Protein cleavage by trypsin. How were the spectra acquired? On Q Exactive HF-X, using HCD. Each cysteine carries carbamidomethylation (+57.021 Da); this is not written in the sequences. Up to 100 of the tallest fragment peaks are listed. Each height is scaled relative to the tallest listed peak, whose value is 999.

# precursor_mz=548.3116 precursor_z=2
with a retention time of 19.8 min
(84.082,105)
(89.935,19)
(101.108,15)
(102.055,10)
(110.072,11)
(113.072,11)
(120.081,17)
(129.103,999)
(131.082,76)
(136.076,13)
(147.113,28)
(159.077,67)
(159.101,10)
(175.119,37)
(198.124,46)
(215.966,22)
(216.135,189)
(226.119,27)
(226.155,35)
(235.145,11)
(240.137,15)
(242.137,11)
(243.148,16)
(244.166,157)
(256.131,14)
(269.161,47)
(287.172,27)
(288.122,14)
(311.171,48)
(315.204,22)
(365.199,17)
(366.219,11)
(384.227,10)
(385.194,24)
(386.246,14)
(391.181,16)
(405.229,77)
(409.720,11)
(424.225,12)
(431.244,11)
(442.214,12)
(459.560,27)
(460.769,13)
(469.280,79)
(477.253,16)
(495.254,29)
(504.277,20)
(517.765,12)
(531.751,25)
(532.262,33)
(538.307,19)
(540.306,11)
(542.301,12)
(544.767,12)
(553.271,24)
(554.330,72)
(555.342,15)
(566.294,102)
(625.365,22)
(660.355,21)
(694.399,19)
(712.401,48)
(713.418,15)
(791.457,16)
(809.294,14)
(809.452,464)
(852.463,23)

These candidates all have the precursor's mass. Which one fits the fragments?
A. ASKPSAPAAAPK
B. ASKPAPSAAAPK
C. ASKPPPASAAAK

It's A: ASKPSAPAAAPK.

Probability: 99%
Annotated peaks:
147.113	y1
244.166	y2
315.204	y3
386.246	y4
554.330	y6
625.365	y7
712.401	y8
809.452	y9
405.229	y9 2+
469.280	y10 2+
159.077	b2
287.172	b3
384.227	b4
542.301	b6
852.463	b10
129.103	y1-H2O
226.155	y2-H2O
694.399	y8-H2O
791.457	y9-H2O
460.769	y10-NH3 2+
504.277	y11-NH3 2+
269.161	b3-H2O
366.219	b4-H2O
311.171	b7-H2O 2+
131.082	a2
240.137	int APA
256.131	int PSA
495.254	int PSAPAA
84.082	immonium K-NH3
101.108	immonium K